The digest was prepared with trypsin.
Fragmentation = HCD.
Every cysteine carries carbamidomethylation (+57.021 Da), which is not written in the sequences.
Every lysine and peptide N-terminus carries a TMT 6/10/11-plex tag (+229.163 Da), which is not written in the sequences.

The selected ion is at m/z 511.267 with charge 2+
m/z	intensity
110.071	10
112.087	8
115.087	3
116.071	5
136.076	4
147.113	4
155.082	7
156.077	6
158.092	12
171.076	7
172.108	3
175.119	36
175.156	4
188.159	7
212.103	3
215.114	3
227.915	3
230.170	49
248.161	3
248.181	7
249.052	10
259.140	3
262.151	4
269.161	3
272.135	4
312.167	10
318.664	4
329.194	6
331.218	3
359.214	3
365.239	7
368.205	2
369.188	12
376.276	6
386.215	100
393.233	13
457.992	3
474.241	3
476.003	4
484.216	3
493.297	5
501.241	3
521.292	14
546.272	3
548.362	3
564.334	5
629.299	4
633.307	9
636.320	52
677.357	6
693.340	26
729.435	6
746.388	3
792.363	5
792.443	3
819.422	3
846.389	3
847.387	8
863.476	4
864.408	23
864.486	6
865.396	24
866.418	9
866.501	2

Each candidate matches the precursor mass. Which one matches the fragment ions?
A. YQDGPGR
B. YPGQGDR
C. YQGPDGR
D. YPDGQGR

Candidate A: YQDGPGR. The counts of b and y ions that match are 9 for A, 3 for B, 5 for C and 3 for D.

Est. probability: 98%
Peak labels: y1 175.119, y3 329.194, y4 386.215, y5 501.241, y6 629.299, b1 393.233, b2 521.292, b3 636.320, b4 693.340, y1-17 158.092, y2-17 215.114, y3-17 312.167, y4-18 368.205, y4-17 369.188, y5-17 484.216, a1 365.239, a2 493.297, internal-GP 155.082, internal-GPG 212.103, Imm-R-17 112.087, Imm-Y 136.076, tag ion 230.170